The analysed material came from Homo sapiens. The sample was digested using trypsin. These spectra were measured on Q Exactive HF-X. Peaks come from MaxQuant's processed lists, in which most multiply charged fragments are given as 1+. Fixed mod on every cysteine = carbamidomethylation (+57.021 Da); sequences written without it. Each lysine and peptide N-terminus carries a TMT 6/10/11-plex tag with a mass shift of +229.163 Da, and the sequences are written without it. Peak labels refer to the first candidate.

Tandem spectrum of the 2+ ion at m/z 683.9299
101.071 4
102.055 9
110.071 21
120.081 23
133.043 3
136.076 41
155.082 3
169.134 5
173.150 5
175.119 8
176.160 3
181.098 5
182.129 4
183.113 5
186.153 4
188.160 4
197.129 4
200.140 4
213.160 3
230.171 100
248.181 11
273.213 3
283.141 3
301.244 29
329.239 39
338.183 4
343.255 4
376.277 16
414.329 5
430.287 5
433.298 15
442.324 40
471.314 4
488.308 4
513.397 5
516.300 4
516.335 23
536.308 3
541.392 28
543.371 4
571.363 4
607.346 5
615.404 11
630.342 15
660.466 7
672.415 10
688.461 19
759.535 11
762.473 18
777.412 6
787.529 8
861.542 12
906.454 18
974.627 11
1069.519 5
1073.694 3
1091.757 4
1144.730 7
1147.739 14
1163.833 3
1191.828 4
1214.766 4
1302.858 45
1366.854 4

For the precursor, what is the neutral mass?
1365.845 Da, obtained as 2 × (m/z − 1.00728).

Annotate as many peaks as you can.
376.28: y1 +K
433.30: y2 +G
329.24: b1 +V
442.32: b2 +L
541.39: b3 +V
688.46: b4 +F
787.53: b5 +V
516.34: y3-64
615.40: y4-64
762.47: y5-64
861.54: y6-64
974.63: y7-64
301.24: a1
414.33: a2
513.40: a3
660.47: a4
759.54: a5
1366.85: parent
120.08: immonium F
230.17: tag ion

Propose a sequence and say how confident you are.
  VLVFVM[Oxidation]GK (secure)